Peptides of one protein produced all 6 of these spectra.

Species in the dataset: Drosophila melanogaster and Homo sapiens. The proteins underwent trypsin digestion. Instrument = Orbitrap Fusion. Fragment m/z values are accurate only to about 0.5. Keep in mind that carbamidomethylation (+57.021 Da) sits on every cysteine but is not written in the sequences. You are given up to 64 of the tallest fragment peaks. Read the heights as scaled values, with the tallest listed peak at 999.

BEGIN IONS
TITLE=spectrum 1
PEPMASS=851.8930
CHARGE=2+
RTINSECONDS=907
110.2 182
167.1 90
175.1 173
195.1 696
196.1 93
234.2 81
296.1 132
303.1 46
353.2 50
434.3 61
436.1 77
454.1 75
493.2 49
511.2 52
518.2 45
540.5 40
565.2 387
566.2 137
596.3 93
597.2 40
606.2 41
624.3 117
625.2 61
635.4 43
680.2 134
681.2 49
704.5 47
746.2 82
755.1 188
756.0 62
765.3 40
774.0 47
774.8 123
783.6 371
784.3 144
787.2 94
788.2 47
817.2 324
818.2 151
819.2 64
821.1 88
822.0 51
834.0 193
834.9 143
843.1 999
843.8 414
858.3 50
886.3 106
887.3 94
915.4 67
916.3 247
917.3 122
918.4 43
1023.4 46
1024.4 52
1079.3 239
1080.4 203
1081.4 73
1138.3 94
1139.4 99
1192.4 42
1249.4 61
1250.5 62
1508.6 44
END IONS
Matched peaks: 175.1 is y1, 303.1 is y2, 434.3 is y3, 565.2 is y4, 680.2 is y5, 817.2 is y6, 916.3 is y7, 1079.3 is y8, 540.5 is y8++, 1192.4 is y9, 1249.4 is y10, 704.5 is y12++, 1508.6 is y13, 755.1 is y13++, 783.6 is y14++, 195.1 is b2, 296.1 is b3, 353.2 is b4, 454.1 is b5, 511.2 is b6, 624.3 is b7, 787.2 is b8, 886.3 is b9, 1023.4 is b10, 1138.3 is b11, 436.1 is b5-H2O, 493.2 is b6-H2O, 606.2 is b7-H2O, 167.1 is a2, 858.3 is a9, 843.1 is precursor-H2O++, 843.8 is precursor-NH3++, 566.2 is y4 iso1, 681.2 is y5 iso1, 788.2 is b8 iso1, 818.2 is y6 iso1, 917.3 is y7 iso1, 1080.4 is y8 iso1
Interpretation: HGTGTGLYVHDMMQR
Confidence: 99%

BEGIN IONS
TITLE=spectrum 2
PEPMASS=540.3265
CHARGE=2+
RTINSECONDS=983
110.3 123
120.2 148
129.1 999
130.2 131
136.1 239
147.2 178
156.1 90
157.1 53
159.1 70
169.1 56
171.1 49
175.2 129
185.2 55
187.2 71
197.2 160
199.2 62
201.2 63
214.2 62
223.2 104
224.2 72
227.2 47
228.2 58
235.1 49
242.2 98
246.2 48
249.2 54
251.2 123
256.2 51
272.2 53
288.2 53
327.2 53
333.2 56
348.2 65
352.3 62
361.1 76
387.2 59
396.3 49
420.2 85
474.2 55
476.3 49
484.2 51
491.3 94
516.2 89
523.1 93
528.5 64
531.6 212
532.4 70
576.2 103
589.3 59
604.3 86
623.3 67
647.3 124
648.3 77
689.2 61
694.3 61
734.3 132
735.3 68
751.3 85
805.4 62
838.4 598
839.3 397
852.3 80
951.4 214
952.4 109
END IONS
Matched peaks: 147.2 is y1, 333.2 is y3, 420.2 is y4, 491.3 is y5, 604.3 is y6, 751.3 is y7, 838.4 is y8, 951.4 is y9, 242.2 is b2, 476.3 is b4, 589.3 is b5, 129.1 is y1-H2O, 228.2 is y2-H2O, 474.2 is y5-NH3, 734.3 is y7-NH3, 214.2 is a2, 120.2 is imm(F), 735.3 is y7-NH3 iso1, 839.3 is y8 iso1, 952.4 is y9 iso1
Interpretation: KISFLASSVK
Confidence: 99%

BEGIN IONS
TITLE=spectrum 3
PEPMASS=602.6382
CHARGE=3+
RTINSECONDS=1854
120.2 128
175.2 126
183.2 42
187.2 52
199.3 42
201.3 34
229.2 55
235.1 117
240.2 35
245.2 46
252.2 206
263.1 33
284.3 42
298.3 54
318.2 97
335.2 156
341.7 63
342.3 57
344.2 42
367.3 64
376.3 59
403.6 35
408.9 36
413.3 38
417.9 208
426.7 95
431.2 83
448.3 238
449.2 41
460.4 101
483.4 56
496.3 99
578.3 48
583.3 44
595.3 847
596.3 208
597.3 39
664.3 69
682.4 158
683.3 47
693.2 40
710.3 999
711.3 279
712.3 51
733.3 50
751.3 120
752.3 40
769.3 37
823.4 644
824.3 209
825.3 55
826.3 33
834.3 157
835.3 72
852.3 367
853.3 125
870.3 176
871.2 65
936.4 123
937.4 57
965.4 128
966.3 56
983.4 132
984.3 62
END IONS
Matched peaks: 175.2 is y1, 335.2 is y2, 448.3 is y3, 710.3 is y5, 823.4 is y6, 936.4 is y7, 252.2 is b2, 496.3 is b4, 682.4 is b6, 341.7 is b6++, 769.3 is b7, 870.3 is b8, 983.4 is b9, 318.2 is y2-NH3, 431.2 is y3-NH3, 693.2 is y5-NH3, 235.1 is b2-NH3, 664.3 is b6-H2O, 751.3 is b7-H2O, 852.3 is b8-H2O, 426.7 is b8-H2O++, 595.3 is y4 or b5, 120.2 is imm(F), 449.2 is y3 iso1, 683.3 is b6 iso1, 711.3 is y5 iso1, 752.3 is b7-H2O iso1, 824.3 is y6 iso1, 853.3 is b8-H2O iso1, 871.2 is b8 iso1, 937.4 is y7 iso1, 984.3 is b9 iso1
Interpretation: NHPFVSSTLLDFLCR
Confidence: 99%

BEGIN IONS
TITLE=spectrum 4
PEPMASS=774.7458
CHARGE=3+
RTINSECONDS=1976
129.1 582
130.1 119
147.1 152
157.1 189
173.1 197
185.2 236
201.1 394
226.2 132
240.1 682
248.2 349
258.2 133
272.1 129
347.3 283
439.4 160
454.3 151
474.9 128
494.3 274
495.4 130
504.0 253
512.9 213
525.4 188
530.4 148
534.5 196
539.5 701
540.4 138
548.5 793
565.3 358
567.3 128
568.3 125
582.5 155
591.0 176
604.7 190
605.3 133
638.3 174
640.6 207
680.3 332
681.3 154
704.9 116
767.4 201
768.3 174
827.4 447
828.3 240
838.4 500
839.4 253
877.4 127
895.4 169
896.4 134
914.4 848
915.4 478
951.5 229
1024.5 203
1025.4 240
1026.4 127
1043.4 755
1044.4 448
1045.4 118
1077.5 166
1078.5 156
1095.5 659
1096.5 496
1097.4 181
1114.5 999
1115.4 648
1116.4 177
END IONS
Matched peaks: 147.1 is y1, 248.2 is y2, 347.3 is y3, 494.3 is y4, 565.3 is y5, 680.3 is y6, 827.4 is y7, 914.4 is y8, 1043.4 is y9, 1114.5 is y10, 258.2 is b2, 895.4 is b8, 1024.5 is b9, 512.9 is b9++, 1095.5 is b10, 640.6 is b12++, 704.9 is b13++, 129.1 is y1-H2O, 1025.4 is y9-H2O, 240.1 is b2-H2O, 877.4 is b8-H2O, 1077.5 is b10-H2O, 539.5 is b10-H2O++, 548.5 is b10++ or b15+++, 605.3 is b11++ or y11-H2O++, 681.3 is y6 iso1, 828.3 is y7 iso1, 915.4 is y8 iso1, 1044.4 is y9 iso1, 1096.5 is b10 iso1, 1115.4 is y10 iso1
Interpretation: EKPKVELAEAIAESFDAFVTK
Confidence: 99%

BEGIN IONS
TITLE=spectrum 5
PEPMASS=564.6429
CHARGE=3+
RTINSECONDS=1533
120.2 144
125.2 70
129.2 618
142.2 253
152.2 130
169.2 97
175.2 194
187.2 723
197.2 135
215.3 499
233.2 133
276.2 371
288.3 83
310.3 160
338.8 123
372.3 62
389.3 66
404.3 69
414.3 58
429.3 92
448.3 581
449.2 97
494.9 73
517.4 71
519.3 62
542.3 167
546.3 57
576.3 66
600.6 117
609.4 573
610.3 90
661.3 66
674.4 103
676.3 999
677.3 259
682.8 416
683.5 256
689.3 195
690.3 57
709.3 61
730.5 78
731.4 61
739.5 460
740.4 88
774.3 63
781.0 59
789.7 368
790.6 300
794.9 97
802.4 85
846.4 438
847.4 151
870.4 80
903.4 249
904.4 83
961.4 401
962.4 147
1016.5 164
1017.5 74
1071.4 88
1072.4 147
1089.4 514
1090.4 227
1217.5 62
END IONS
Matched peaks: 288.3 is y2, 448.3 is y3, 676.3 is y5, 338.8 is y5++, 961.4 is y8, 1089.4 is y9, 1217.5 is y10, 609.4 is y10++, 682.8 is y11++, 739.5 is y12++, 789.7 is y13++, 903.4 is b8, 1016.5 is b9, 546.3 is y4-NH3, 1071.4 is y9-H2O, 1072.4 is y9-NH3, 730.5 is y12-H2O++, 781.0 is y13-H2O++, 187.2 is a2, 846.4 is y7 or b7, 449.2 is y3 iso1, 677.3 is y5 iso1, 904.4 is b8 iso1, 962.4 is y8 iso1, 1017.5 is b9 iso1, 1090.4 is y9 iso1
Interpretation: LTIFKQDGLIDCIR
Confidence: 99%

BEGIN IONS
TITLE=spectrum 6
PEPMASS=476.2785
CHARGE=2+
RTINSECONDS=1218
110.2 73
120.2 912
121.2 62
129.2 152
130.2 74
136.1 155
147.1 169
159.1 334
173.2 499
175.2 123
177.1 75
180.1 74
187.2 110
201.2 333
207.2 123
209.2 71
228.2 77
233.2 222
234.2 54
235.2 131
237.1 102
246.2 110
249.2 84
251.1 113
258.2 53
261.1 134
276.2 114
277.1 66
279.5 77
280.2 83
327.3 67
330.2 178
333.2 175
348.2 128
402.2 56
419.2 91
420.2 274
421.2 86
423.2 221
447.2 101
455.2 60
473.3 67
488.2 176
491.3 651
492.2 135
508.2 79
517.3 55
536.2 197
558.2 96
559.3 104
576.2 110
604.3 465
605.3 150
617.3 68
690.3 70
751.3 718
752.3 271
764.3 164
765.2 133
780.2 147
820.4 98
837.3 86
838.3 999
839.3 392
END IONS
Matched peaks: 147.1 is y1, 246.2 is y2, 333.2 is y3, 420.2 is y4, 491.3 is y5, 604.3 is y6, 751.3 is y7, 838.3 is y8, 201.2 is b2, 348.2 is b3, 129.2 is y1-H2O, 228.2 is y2-H2O, 402.2 is y4-H2O, 473.3 is y5-H2O, 330.2 is b3-H2O, 173.2 is a2, 120.2 is imm(F), 421.2 is y4 iso1, 492.2 is y5 iso1, 605.3 is y6 iso1, 752.3 is y7 iso1, 839.3 is y8 iso1
Interpretation: ISFLASSVK
Confidence: 99%

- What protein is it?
  Integrator complex subunit 3 (IntS3, Q7PLS8, Drosophila melanogaster).

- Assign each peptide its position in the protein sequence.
  KISFLASSVK (289-298), ISFLASSVK (290-298), NHPFVSSTLLDFLCR (402-416), EKPKVELAEAIAESFDAFVTK (576-596), LTIFKQDGLIDCIR (800-813), HGTGTGLYVHDMMQR (956-970).

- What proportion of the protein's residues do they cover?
  75 of the 1068 residues, or 7%.